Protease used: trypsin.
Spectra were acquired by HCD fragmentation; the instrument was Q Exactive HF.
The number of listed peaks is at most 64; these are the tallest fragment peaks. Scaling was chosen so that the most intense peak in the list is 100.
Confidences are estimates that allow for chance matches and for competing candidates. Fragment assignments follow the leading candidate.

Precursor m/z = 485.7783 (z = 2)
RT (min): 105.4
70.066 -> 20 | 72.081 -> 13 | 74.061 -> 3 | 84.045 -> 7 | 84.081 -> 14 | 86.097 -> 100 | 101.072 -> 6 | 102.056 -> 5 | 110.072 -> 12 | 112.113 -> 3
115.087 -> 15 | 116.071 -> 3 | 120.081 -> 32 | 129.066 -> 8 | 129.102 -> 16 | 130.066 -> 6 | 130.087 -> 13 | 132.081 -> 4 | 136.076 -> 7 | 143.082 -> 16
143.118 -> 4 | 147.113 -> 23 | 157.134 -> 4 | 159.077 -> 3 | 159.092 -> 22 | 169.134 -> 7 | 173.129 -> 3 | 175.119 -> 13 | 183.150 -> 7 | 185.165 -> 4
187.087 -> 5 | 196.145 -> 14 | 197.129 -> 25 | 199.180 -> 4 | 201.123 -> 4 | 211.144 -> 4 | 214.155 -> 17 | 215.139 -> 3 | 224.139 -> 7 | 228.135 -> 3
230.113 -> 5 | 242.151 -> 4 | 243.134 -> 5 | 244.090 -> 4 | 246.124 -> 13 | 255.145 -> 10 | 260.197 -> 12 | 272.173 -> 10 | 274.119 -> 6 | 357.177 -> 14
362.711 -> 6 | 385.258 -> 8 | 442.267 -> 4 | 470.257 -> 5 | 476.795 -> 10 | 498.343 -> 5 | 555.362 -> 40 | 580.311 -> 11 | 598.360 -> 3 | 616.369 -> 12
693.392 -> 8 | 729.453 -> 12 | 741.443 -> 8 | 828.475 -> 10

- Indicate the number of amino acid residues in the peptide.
  Residues: 9.

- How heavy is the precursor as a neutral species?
  In daltons, 969.542, from (m/z − 1.00728) × 2.

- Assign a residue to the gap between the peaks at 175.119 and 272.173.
  Spacing 97.054 -> proline (P), residue mass 97.053.

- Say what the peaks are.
  175.119	y1 +R
272.173	y2 +P
385.258	y3 +L
498.343	y4 +L
555.362	y5 +G
741.443	y6 +W
828.475	y7 +S
143.082	b2 +AA
230.113	b3 +S
255.145	y2-NH3
362.711	y6-NH3^2
115.087	a2
159.077	int(AS)
183.150	int(LP-CO)
211.144	int(LP)
246.124	int(SW-CO)
274.119	int(SW)
70.066	P immonium
86.097	L/I immonium
159.092	W immonium

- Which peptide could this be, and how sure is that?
  - AASWGLLPR, firm

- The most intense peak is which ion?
  At m/z 86.097: L/I immonium, corresponding to the immonium ion of leucine or isoleucine.